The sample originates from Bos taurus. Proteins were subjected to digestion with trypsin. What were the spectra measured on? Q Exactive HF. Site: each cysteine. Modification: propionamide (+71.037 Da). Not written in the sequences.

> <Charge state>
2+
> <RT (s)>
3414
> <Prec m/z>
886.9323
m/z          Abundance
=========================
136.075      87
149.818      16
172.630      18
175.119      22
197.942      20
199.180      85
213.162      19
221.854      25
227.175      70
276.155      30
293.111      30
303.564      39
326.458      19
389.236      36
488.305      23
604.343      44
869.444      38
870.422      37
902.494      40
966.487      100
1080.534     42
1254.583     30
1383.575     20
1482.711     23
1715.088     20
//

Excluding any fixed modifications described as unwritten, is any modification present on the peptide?
Yes - oxidation on M8.

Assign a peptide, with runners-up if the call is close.
LLYECNPM[+15.9949]AYVIEK
Estimated probability: 0.99

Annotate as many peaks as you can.
y8+ at 966.487; imm. Y at 136.075; a2+ at 199.180; b2+ at 227.175; y9+ at 1080.534; y8-CH4SO+ at 902.494; y7+ at 869.444; y3+ at 389.236; y10+ at 1254.583; y2+ at 276.155; int(YE) at 293.111; y4+ at 488.305